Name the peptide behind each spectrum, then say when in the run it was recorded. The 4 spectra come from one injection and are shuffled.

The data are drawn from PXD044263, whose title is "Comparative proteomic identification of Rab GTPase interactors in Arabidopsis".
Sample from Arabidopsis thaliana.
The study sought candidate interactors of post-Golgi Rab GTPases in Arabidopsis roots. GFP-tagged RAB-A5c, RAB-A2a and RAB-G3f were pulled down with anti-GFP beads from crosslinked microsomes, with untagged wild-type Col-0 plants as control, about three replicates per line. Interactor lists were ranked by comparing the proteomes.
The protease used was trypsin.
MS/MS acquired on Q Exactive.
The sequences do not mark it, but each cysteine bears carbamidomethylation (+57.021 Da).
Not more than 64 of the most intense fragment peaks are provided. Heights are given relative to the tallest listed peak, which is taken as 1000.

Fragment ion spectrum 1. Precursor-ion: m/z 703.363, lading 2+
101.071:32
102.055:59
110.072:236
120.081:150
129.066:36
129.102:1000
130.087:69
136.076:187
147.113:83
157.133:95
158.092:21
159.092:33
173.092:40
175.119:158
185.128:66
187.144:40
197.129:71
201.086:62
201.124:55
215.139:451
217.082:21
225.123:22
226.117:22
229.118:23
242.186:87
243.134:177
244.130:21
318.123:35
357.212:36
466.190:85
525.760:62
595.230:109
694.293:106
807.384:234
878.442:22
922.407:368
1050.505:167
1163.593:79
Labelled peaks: 175.119 (y1); 466.190 (y3); 595.230 (y4); 694.293 (y5); 807.384 (y6); 922.407 (y7); 1050.505 (y8); 525.760 (y8^2); 1163.593 (y9); 243.134 (b2); 158.092 (y1-NH3); 318.123 (y2-NH3); 225.123 (b2-H2O); 102.055 (a1); 215.139 (a2); 201.124 (internal DL-CO); 229.118 (internal DL); 242.186 (internal LK); 244.130 (internal KD); 357.212 (internal LKD)
Best hit: EILKDLVEMCR, 0.99
Recorded at 56.4 min

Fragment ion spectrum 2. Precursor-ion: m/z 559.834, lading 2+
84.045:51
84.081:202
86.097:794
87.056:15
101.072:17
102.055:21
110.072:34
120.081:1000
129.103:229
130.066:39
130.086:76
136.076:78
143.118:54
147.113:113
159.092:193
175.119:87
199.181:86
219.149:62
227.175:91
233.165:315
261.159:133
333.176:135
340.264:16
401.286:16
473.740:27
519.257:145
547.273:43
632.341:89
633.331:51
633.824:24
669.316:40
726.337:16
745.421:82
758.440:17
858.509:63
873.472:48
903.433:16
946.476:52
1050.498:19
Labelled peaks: 147.113 (y1); 333.176 (y3); 519.257 (y4); 632.341 (y5); 745.421 (y6); 858.509 (y7); 261.159 (b2); 129.103 (y1-H2O); 130.086 (y1-NH3); 233.165 (a2); 199.181 (internal LI-CO); 227.175 (internal LI); 84.045 (imm. E-H2O); 84.081 (imm. K-NH3); 86.097 (imm. L/I); 102.055 (imm. E); 120.081 (imm. F); 159.092 (imm. W)
Best hit: FLILLWGEK, 0.99
Recorded at 81.9 min

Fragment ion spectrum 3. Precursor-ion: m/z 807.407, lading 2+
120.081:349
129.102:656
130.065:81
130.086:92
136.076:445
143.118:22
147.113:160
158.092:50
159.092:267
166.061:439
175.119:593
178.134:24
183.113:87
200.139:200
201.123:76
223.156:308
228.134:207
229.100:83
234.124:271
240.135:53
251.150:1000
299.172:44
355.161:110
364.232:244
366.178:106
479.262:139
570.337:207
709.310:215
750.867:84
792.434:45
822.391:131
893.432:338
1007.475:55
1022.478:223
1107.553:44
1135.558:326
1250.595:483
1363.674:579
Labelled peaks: 175.119 (y1); 709.310 (y7); 355.161 (y7^2); 822.391 (y8); 893.432 (y9); 1022.478 (y10); 1135.558 (y11); 1250.595 (y12); 1363.674 (y13); 750.867 (y14^2); 251.150 (b2); 364.232 (b3); 479.262 (b4); 792.434 (b7); 158.092 (y1-NH3); 223.156 (a2); 183.113 (internal IS-H2O); 201.123 (internal IS); 366.178 (internal HLD)
Best hit: IHLDLEAISASSSDR, 0.99
Recorded at 54.9 min

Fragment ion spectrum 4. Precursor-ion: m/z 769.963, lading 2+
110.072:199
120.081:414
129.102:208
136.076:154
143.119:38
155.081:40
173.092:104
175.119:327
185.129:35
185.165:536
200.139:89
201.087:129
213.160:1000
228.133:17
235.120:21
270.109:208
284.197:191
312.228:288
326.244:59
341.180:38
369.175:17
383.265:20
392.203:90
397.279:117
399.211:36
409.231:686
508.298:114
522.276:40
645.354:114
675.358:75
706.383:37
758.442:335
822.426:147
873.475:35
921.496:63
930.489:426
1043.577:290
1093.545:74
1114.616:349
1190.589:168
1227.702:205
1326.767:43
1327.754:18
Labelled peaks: 175.119 (y1); 409.231 (y3); 508.298 (y4); 645.354 (y5); 758.442 (y6); 873.475 (y7); 930.489 (y8); 1043.577 (y9); 1114.616 (y10); 1227.702 (y11); 1326.767 (y12); 213.160 (b2); 312.228 (b3); 392.203 (y3-NH3); 185.165 (a2); 185.129 (internal LA); 235.120 (internal PH); 284.197 (internal VLA); 326.244 (internal LVL); 397.279 (internal LVLA); 110.072 (imm. H)
Best hit: VLVLALGDLHVPHR, 0.99
Probable co-eluting peptide: EAFPGDVFYLHSR, 2+, precursor 769.37. Ions: 201.087 (b2); 399.211 (y3); 675.358 (y5); 822.426 (y6); 921.496 (y7); 1093.545 (y9); 1190.589 (y10)
Recorded at 61.2 min